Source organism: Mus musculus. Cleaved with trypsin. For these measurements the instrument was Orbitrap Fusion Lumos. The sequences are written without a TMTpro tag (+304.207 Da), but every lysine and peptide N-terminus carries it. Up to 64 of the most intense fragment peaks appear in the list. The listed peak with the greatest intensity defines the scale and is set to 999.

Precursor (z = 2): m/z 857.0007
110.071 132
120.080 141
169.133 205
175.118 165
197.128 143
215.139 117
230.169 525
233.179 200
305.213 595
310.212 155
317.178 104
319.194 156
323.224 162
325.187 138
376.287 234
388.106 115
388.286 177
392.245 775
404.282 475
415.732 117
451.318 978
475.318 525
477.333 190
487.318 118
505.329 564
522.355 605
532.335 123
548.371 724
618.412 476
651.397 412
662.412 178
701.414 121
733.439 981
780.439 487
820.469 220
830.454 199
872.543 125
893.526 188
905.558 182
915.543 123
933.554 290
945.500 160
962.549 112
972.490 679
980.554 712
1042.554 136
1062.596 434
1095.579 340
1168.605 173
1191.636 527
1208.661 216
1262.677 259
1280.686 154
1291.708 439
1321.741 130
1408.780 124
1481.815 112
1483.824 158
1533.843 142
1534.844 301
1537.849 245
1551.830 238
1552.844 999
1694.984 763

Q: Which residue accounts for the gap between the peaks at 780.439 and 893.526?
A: Observed 113.087, residue mass 113.084, matched to leucine or isoleucine (L/I).

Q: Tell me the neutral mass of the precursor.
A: 1711.987 Da, from (m/z − 1.00728) × 2.

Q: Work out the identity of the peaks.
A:
305.213	cleaved tag
392.245	b1
451.318	y1
477.333	a2
487.318	b2-H2O
505.329	b2
522.355	y2
618.412	b3
651.397	y3
733.439	b4
780.439	y4
820.469	b5
893.526	y5
905.558	a6
915.543	b6-H2O
933.554	b6
962.549	y6-H2O
980.554	y6
1062.596	b7
1095.579	y7
1191.636	b8
1208.661	y8
1262.677	b9
1321.741	y9

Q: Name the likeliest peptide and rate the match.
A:
1. SLLN(deam)SLEEAK | 0.99

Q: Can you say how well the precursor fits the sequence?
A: We calculate m/z 856.9999, so the error is +0.9 ppm.